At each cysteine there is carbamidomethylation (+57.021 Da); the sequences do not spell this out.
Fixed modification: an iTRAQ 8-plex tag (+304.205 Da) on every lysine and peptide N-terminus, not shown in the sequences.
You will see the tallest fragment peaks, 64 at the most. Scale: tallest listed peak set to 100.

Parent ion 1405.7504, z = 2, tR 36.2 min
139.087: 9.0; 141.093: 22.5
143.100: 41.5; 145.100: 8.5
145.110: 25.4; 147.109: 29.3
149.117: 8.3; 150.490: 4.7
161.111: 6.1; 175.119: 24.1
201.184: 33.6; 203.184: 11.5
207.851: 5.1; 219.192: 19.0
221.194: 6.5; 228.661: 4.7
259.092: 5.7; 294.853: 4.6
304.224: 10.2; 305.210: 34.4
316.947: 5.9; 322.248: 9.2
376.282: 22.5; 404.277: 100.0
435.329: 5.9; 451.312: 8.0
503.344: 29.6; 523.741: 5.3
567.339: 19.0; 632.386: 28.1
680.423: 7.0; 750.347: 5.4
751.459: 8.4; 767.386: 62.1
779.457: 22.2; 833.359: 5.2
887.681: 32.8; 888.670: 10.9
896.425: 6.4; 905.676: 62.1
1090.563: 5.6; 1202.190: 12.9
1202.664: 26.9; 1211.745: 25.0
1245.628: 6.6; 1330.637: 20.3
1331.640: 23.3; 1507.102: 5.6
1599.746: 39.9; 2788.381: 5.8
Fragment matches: 175.119: y1, 767.386: y6, 896.425: y7, 1330.637: y11, 1599.746: y14, 404.277: b1, 503.344: b2, 632.386: b3, 779.457: b4, 1211.745: b5, 750.347: y6-NH3, 376.282: a1, 751.459: a4, 305.210: cleaved tag, 1331.640: y11+i
Shortlist:
- VVEFKPGDTAVYEPNSFFR: 0.99
Mass error: -1.3 ppm
Share of listed intensity explained: 48%
From protein: Extracellular solute-binding protein (MAE_25130, B0JHI3)
Order not shown by the fragments: P6-D8, T9-Y12, P14-F18

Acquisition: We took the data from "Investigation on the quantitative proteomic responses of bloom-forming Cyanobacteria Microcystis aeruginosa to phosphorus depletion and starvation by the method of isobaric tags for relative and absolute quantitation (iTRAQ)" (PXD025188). The sample is from Microcystis aeruginosa. Proteins were subjected to digestion with trypsin. Tandem mass spectra were obtained on Q Exactive HF by means of HCD fragmentation.